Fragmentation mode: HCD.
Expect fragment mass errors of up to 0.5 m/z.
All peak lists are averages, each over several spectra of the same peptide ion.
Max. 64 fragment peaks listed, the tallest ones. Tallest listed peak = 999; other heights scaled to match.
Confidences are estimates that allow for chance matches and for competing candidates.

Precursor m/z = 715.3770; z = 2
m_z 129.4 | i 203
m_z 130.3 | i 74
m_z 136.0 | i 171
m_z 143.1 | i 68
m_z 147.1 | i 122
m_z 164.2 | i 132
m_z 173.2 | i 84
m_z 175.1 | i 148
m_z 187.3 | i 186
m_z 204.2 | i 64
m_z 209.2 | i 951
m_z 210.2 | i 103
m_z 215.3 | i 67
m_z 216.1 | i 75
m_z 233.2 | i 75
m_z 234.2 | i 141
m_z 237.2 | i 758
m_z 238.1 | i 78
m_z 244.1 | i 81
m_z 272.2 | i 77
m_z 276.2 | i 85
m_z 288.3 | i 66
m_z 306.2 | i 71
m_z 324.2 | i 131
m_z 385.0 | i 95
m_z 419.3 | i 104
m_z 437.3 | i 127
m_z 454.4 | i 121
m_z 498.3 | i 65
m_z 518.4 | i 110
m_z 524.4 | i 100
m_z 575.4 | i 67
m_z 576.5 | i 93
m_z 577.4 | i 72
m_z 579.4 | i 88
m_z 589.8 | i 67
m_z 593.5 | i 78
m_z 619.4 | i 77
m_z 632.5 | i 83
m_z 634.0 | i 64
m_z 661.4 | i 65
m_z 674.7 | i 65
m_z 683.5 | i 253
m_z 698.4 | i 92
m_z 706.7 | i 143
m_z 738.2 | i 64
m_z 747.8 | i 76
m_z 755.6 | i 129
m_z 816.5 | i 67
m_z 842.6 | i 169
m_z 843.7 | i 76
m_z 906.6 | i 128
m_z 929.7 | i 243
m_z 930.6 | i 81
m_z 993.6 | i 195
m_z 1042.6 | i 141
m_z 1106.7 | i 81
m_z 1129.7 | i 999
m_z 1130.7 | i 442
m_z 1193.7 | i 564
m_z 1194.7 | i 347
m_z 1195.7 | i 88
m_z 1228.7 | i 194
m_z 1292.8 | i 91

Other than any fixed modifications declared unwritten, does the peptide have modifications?
Yes, the peptide bears oxidation on M11.

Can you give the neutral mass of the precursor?
Taking the proton mass 1.00728 off the m/z and then multiplying by 2 gives 1428.739 Da.

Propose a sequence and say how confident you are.
HVSLSSSLTPM[Oxidation]VR - 0.99

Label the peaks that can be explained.
175.1 [y1], 209.2 [a2], 237.2 [b2], 306.2 [b3-H2O], 324.2 [b3], 419.3 [b4-H2O], 437.3 [b4], 518.4 [y4], 524.4 [b5], 593.5 [b6-H2O], 619.4 [y5], 698.4 [b7], 706.7 [precursor-H2O(2+)], 906.6 [y8], 993.6 [y9], 1106.7 [y10], 1193.7 [y11], 1194.7 [y11+i], 1292.8 [y12]

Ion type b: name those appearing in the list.
b2, b3, b4, b5 and b7.